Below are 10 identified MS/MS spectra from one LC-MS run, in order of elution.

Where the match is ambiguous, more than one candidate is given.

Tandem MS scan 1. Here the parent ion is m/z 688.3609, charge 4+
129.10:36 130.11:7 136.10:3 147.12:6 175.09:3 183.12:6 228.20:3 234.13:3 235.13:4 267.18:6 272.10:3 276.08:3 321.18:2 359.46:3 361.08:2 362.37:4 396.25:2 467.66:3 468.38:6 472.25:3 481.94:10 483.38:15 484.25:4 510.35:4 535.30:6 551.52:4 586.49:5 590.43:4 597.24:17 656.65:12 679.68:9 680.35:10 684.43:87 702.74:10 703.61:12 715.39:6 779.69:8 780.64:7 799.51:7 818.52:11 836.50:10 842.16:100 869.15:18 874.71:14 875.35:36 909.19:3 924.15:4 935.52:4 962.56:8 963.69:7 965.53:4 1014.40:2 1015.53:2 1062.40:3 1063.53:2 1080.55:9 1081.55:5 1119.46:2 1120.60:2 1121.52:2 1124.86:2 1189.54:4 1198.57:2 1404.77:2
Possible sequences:
1) KVAEQLRHPASEPNLDLERYQEK (confidence 99%)
Chemical formula: C119H192N36O39 | Bonds covered: 10 of 22 | Protein match: Microtubule-actin cross-linking factor 1, isoforms 1/2/3/4 (Macf1, Q9QXZ0) | Location: 1226-1248 | Neutral mass: 2749.414 Da | Residues whose order the peaks leave open: K1-V2, E4-H8, P9-E12, P13-N14, L17-E18, R19-Q21
Peaks accounted for:
  129.10 y_1-H2O
  136.10 immonium Y
  147.12 y_1
  228.20 b_2
  276.08 y_2
  362.37 y_5^2+
  481.94 b_8^2+ or b_13^3+
  483.38 y_7^2+
  597.24 y_15^3+ or y_9^2+
  702.74 y_11^2+
  779.69 b_14^2+
  818.52 y_20^3+
  842.16 y_21^3+
  869.15 b_22^3+ or y_22-H2O^3+
  962.56 b_8
  965.53 y_7
  1080.55 y_8
  1081.55 y_8 iso1
  1404.77 y_11

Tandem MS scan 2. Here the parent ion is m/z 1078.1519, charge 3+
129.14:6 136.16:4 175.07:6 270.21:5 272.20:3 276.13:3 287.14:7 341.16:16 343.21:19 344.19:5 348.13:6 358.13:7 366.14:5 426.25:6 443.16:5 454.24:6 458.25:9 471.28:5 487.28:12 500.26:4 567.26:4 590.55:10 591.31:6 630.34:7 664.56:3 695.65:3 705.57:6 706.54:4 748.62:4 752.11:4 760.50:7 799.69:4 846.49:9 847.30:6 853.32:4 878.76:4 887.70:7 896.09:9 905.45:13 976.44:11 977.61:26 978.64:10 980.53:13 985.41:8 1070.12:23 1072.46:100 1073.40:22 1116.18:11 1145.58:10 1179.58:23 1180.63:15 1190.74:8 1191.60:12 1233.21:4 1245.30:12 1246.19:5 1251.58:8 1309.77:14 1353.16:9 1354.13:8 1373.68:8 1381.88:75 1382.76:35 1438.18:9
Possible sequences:
1) QGTAIGSEEEEAAGESGPRELSTEQSDQPSR (confidence 90%)
Chemical formula: C128H206N40O58 | Bonds covered: 11 of 30 | Protein match: G patch domain-containing protein 4 (Gpatch4, Q3TFK5) | Location: 252-282 | Neutral mass: 3231.434 Da | Residues whose order the peaks leave open: Q1-T3, E11-A13, G14-E15, S16-D27, Q28-S30
Peaks accounted for:
  175.07 y_1
  270.21 b_3-NH3
  287.14 b_3
  341.16 b_4-NH3 or y_3-H2O
  358.13 b_4
  454.24 b_5-NH3
  471.28 b_5
  487.28 y_4
  500.26 a_6
  887.70 y_16^2+
  980.53 y_18^2+
  985.41 b_10-NH3
  1072.46 parent-H2O^3+
  1116.18 y_21^2+
  1245.30 y_23^2+
  1309.77 y_24^2+
  1353.16 y_25^2+
  1373.68 b_27^2+
  1381.88 y_26^2+

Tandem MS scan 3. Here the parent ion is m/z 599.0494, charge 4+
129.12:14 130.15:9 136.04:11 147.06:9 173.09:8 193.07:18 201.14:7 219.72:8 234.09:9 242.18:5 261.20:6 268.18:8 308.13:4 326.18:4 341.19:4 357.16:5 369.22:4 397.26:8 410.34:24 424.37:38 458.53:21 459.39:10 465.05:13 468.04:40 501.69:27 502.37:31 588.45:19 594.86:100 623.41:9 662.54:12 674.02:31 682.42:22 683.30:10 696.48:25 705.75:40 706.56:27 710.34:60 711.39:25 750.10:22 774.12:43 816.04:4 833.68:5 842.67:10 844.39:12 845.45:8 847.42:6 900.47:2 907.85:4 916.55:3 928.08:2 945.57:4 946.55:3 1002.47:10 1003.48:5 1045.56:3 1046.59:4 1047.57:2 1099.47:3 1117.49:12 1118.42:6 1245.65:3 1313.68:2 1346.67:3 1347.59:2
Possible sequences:
1) [-17.0265]-QRTPMLHSLTQDGTWRPGNSK (confidence 99%)
Chemical formula: C102H161N33O32S | Bonds covered: 14 of 20 | Protein match: Protein Shroom2 (Shroom2, A2ALU4) | Location: 604-624 | Neutral mass: 2392.168 Da | Residues whose order the peaks leave open: Q1-R2, P4-L6, W15-R16, P17-N19
Peaks accounted for:
  129.12 y_1-H2O
  147.06 y_1
  234.09 y_2
  268.18 b_2
  341.19 a_3
  369.22 b_3
  424.37 b_7^2+
  468.04 b_8^2+
  501.69 y_9^2+
  502.37 y_5
  594.86 parent-H2O^4+
  623.41 y_11^2+
  674.02 y_12^2+
  682.42 a_6
  696.48 b_12^2+
  710.34 b_6
  711.39 b_6 iso1
  750.10 b_20^3+
  774.12 y_14^2+
  842.67 y_15^2+
  844.39 y_7
  845.45 y_7 iso1
  847.42 b_7
  916.55 b_8-H2O
  945.57 y_8
  1002.47 y_9
  1003.48 y_9 iso1
  1099.47 y_10-H2O
  1117.49 y_10
  1118.42 y_10 iso1
  1245.65 y_11
  1346.67 y_12
  1347.59 y_12 iso1

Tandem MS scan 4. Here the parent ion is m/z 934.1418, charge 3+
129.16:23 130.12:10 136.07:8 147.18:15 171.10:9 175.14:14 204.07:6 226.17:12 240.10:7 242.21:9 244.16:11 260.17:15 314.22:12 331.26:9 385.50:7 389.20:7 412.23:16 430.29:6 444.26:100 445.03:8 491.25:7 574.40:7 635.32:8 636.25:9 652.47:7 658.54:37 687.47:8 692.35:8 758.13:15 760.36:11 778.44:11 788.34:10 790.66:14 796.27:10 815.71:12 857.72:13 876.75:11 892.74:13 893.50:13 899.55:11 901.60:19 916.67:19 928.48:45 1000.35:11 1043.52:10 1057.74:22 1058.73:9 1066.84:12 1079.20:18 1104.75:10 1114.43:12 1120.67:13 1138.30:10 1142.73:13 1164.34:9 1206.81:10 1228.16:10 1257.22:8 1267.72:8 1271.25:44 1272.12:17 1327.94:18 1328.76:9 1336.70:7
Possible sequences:
1) VVSENSRQELASQAERAEELGQELK (confidence 90%)
Chemical formula: C115H194N36O45 | Bonds covered: 6 of 24 | Protein match: Nuclear mitotic apparatus protein 1 (Numa1, E9Q7G0) | Location: 1302-1326 | Neutral mass: 2799.404 Da | Residues whose order the peaks leave open: V1-E4, N5-E19, G21-Q22
Peaks accounted for:
  129.16 y_1-H2O
  147.18 y_1
  171.10 a_2
  242.21 y_2-H2O
  260.17 y_2
  389.20 y_3
  574.40 y_5
  687.47 y_6
  796.27 y_21^3+
  1057.74 b_19^2+
  1114.43 b_20^2+
  1142.73 b_10 or b_21^2+
  1206.81 b_22^2+
  1271.25 b_23^2+
  1327.94 b_24^2+

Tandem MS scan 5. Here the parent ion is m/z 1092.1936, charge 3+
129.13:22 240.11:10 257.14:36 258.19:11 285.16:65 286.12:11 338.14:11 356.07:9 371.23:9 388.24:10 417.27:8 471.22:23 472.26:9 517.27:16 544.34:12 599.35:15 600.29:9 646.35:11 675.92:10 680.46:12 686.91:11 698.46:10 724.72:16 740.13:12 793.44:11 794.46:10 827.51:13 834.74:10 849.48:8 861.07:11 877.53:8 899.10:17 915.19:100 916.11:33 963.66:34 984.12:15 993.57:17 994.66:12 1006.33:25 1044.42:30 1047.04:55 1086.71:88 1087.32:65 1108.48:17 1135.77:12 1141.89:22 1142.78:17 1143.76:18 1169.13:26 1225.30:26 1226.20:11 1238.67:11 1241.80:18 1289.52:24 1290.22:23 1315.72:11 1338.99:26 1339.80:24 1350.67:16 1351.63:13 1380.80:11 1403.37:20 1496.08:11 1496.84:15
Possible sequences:
1) HFADKVEYQCEGFLEKNKDTVFEEQIK (confidence 99%)
Chemical formula: C147H220N36O47S | Bonds covered: 15 of 26 | Protein match: Unconventional myosin-Va (Myo5a, Q99104) | Location: 552-578 | Neutral mass: 3273.559 Da | Residues whose order the peaks leave open: H1-F2, Y8-F13, K16-K18, T20-V21, Q25-K27
Peaks accounted for:
  129.13 y_1-H2O
  257.14 a_2
  285.16 b_2
  338.14 b_3-H2O
  356.07 b_3
  371.23 y_3-NH3
  388.24 y_3
  471.22 b_4
  472.26 b_4 iso1
  517.27 y_4
  599.35 b_5
  646.35 y_5
  675.92 b_11^2+ or y_11^2+
  680.46 b_6-H2O or b_17^3+
  698.46 b_6
  740.13 y_12^2+
  793.44 y_6
  827.51 b_7
  834.74 b_14^2+
  861.07 y_14^2+
  899.10 b_15^2+
  993.57 y_8
  994.66 y_8 iso1
  1108.48 y_9
  1141.89 b_19^2+
  1241.80 b_21^2+
  1289.52 y_21^2+
  1338.99 y_22^2+
  1350.67 y_11 or b_11
  1496.08 y_25^2+

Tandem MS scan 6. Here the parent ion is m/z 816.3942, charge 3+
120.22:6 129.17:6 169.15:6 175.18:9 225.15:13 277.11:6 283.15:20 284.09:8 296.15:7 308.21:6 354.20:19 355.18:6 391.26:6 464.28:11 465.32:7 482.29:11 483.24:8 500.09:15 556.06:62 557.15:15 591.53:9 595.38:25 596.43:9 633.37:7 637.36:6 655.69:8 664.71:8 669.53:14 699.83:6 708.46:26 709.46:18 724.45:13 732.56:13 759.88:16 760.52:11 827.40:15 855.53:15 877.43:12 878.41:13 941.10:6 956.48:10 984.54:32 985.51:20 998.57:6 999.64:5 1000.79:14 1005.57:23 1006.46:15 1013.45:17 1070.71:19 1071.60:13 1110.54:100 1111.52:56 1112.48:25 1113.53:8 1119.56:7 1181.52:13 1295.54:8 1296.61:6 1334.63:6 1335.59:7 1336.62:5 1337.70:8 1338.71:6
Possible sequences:
1) SHASVIIFEPANAPGECSGYIER (confidence 99%)
Chemical formula: C107H163N29O35S | Bonds covered: 16 of 22 | Protein match: Paternally-expressed gene 3 protein (Peg3, Q3URU2) | Location: 1509-1531 | Neutral mass: 2446.161 Da | Residues whose order the peaks leave open: S1-H2, S4-V5, P10-A11, G19-E22
Peaks accounted for:
  120.22 immonium F
  175.18 y_1
  225.15 b_2
  296.15 b_3
  464.28 b_5-H2O
  482.29 b_5
  556.06 y_10^2+
  591.53 y_11^2+
  595.38 b_6
  596.43 b_6 iso1
  637.36 y_5
  669.53 b_13^2+
  708.46 b_7
  724.45 y_6
  732.56 y_14^2+
  827.40 y_7
  855.53 b_8
  956.48 y_8
  984.54 b_9
  985.51 b_9 iso1
  1013.45 y_9
  1110.54 y_10
  1111.52 y_10 iso1
  1181.52 y_11
  1295.54 y_12
  1296.61 y_12 iso1
  1337.70 b_13
  1338.71 b_13 iso1

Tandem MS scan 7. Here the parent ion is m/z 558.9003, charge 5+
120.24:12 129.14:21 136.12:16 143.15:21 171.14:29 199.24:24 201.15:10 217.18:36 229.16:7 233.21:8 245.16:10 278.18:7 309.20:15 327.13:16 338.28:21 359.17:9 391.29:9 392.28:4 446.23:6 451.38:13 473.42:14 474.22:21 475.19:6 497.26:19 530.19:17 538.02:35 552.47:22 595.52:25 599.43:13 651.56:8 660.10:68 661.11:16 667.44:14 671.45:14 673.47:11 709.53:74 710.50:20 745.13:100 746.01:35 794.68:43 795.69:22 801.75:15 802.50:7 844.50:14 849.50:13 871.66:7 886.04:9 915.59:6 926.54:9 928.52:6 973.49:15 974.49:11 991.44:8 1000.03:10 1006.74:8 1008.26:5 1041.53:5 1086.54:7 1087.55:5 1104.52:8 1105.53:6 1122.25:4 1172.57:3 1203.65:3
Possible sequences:
1) ESQFLKEELVVAVEDVRKQGDLMK (confidence 90%)
Chemical formula: C122H204N32O40S | Bonds covered: 11 of 23 | Protein match: Catenin alpha-1 (Ctnna1, P26231) | Location: 82-105 | Neutral mass: 2789.465 Da | Residues whose order the peaks leave open: E1-S2, Q3-E8, V16-D21, M23-K24
Peaks accounted for:
  120.24 immonium F
  129.14 y_1-H2O
  217.18 b_2
  278.18 y_2
  327.13 b_3-H2O
  391.29 y_3
  473.42 y_12^3+
  474.22 b_4-H2O
  497.26 y_13^3+
  530.19 y_14^3+
  538.02 y_9^2+
  595.52 y_10^2+
  660.10 y_11^2+
  709.53 y_12^2+
  745.13 y_13^2+
  794.68 y_14^2+
  801.75 b_14^2+
  802.50 y_7-NH3
  973.49 b_8-H2O
  991.44 b_8
  1041.53 b_18-H2O^2+
  1086.54 b_9-H2O
  1104.52 b_9
  1105.53 b_9 iso1
  1172.57 y_10-NH3
  1203.65 b_10

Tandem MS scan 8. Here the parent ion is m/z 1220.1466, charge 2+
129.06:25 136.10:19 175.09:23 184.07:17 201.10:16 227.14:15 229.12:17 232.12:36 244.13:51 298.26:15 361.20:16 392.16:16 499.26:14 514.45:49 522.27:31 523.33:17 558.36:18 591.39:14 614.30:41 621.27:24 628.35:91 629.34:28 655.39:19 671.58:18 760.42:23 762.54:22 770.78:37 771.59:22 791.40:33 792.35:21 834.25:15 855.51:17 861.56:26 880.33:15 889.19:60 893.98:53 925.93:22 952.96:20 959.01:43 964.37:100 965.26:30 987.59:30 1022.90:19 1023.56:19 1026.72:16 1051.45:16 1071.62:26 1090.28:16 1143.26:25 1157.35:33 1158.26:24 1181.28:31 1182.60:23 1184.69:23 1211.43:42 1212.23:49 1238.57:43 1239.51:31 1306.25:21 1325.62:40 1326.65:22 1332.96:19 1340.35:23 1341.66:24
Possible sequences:
1) RQTLDQLSEIGQDVGQLLSNPK (confidence 90%)
Chemical formula: C103H175N31O37 | Bonds covered: 8 of 21 | Protein match: Utrophin (Utrn, E9Q6R7) | Location: 584-605 | Neutral mass: 2438.279 Da | Residues whose order the peaks leave open: R1-L4, Q6-L7, S8-E9, G11-Q16, L18-N20, P21-K22
Peaks accounted for:
  129.06 a_1 or y_1-H2O
  227.14 y_2-NH3
  244.13 y_2
  499.26 b_4
  558.36 y_5
  614.30 b_5
  628.35 y_12^2+
  671.58 y_6
  855.51 b_7
  1071.62 b_9
  1184.69 b_10
  1211.43 parent-H2O^2+
  1341.66 a_12

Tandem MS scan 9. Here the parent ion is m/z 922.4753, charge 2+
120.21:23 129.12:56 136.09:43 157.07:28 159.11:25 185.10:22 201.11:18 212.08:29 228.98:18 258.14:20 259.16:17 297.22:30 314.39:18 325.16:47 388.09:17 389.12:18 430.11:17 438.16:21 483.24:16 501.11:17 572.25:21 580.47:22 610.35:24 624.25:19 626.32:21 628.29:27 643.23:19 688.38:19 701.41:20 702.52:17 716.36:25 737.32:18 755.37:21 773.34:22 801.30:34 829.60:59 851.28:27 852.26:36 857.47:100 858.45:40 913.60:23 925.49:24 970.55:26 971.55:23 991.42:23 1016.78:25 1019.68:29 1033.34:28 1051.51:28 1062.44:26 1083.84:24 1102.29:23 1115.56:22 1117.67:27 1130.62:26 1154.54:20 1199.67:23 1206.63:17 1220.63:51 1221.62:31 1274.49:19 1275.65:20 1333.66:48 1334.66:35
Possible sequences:
1) GEPGGILCFLPGWQEIK (confidence 90%)
Chemical formula: C86H130N20O23S | Bonds covered: 7 of 16 | Protein match: ATP-dependent RNA helicase DHX30 (Dhx30, Q99PU8) | Location: 689-705 | Neutral mass: 1842.936 Da | Residues whose order the peaks leave open: G1-E2, P3-I6, P11-Q14, E15-K17
Peaks accounted for:
  120.21 immonium F
  129.12 y_1-H2O
  389.12 y_3
  483.24 a_6
  624.25 b_7
  829.60 y_15^2+
  857.47 y_7
  858.45 y_7 iso1
  913.60 parent-H2O^2+
  970.55 y_8
  1117.67 y_9
  1220.63 y_10
  1221.62 y_10 iso1
  1333.66 y_11
  1334.66 y_11 iso1

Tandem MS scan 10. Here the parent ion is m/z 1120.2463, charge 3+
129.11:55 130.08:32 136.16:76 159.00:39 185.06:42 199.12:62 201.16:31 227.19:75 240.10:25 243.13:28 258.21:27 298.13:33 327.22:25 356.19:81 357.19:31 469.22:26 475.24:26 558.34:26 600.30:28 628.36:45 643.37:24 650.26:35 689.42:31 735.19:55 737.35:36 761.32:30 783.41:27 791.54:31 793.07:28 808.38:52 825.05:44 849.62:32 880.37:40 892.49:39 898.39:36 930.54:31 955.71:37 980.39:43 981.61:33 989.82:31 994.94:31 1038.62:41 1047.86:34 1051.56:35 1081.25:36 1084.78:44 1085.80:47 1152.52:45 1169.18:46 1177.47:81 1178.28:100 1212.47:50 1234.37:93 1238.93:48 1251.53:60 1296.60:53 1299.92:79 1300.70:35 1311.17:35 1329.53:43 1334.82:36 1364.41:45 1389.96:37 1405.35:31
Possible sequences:
1) LLEIYEMLGEEEDIVNPSNELIKEGQILK (confidence 99%)
Chemical formula: C149H244N34O51S | Bonds covered: 13 of 28 | Protein match: FYVE, RhoGEF and PH domain-containing protein 4 (Fgd4, Q91ZT5) | Location: 403-431 | Neutral mass: 3357.717 Da | Residues whose order the peaks leave open: G9-E10, I14-P17, N19-E24, G25-K29
Peaks accounted for:
  129.11 y_1-H2O
  136.16 immonium Y
  199.12 a_2
  227.19 b_2
  243.13 y_2-NH3
  356.19 b_3
  469.22 b_4
  558.34 y_5
  643.37 y_11^2+
  761.32 b_6
  892.49 b_7
  898.39 y_16^2+
  955.71 y_17^2+
  994.94 b_17^2+
  1084.78 y_19^2+
  1177.47 y_21^2+
  1234.37 y_22^2+
  1299.92 y_23^2+
  1364.41 y_24^2+

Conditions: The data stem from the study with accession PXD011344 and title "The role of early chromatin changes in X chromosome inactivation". Organism: Mus musculus. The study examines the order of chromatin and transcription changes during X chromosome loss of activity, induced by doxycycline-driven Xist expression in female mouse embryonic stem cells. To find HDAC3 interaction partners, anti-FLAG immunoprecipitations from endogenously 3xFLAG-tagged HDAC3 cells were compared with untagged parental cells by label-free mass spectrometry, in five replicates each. Peptides were generated by digestion with trypsin. Instrument: Orbitrap Fusion; fragmentation: HCD. Fragment m/z values are accurate only to about 0.5.